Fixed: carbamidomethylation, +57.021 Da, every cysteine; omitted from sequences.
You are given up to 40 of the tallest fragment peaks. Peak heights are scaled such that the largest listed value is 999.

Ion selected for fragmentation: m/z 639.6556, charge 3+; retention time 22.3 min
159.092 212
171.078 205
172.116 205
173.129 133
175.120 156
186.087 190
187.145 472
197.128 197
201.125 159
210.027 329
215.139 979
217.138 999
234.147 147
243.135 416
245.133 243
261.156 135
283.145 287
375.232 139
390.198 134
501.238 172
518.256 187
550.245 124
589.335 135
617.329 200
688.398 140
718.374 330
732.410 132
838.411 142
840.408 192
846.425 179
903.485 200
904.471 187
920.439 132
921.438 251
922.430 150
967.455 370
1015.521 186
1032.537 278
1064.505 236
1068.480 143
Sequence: ELIDEKENDLTVQENK
P(correct): 0.90
Formula: C80H133N21O33 | Monoisotopic mass: 1915.9375 Da | Mass error: +3.9 ppm | Explained intensity: 29% | Backbone bonds with an ion: 6 of 15
Peaks accounted for:
261.156 y2
390.198 y3
518.256 y4
617.329 y5
718.374 y6
243.135 b2
501.238 y4-NH3
840.408 b7-NH3
1068.480 b9-H2O
215.139 a2

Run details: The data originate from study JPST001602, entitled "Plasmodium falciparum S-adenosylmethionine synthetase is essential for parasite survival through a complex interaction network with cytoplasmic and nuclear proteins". Recorded for this sample: organism: Plasmodium falciparum; strain: NF54; extract: streptavidin pull-down of biotinylated proteins; method: nanoLC-MS/MS Orbitrap Exploris 480 DDA positive mode. Digestion enzyme: trypsin. Ions fragmented via HCD.